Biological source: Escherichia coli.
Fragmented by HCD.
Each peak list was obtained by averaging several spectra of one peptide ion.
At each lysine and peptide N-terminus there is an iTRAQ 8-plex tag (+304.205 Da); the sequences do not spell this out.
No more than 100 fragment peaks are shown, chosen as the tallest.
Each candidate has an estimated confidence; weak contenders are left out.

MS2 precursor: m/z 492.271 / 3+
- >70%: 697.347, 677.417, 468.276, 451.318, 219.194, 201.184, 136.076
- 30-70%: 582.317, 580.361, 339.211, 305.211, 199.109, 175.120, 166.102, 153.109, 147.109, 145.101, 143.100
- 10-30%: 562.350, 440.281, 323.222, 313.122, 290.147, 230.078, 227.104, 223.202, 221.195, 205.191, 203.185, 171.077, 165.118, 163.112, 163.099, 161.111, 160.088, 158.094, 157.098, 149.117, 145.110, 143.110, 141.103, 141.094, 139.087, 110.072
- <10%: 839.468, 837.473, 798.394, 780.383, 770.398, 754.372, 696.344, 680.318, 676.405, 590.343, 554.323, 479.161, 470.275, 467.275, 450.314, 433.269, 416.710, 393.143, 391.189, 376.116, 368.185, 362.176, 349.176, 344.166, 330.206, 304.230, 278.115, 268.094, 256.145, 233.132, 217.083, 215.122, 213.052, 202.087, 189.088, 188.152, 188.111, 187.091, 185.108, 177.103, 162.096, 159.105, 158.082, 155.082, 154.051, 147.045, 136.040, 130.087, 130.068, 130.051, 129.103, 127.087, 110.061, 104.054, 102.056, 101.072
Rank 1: YNDTPEK [99%]
Mods: only the fixed ones | Formula: C51[13C]14H103N15[15N]2O21 | Calculated monoisotopic mass: 1473.7925 Da | Cleavages seen: 6 of 6 | From protein: 3-oxoacyl-[acyl-carrier-protein] synthase 1 (fabB, P0A953) | Protein positions: 211-217 | Order not shown by the fragments: none
Marked peaks: 102.06 [imm E], 136.08 [imm Y], 305.21 [whole tag], 330.21 [y3-18^2+], 339.21 [y3^2+], 440.28 [a1], 451.32 [y1], 468.28 [b1], 554.32 [a2], 562.35 [y2-18], 580.36 [y2], 582.32 [b2], 677.42 [y3], 680.32 [b3-17], 697.35 [b3], 770.40 [a4], 780.38 [b4-18], 798.39 [b4]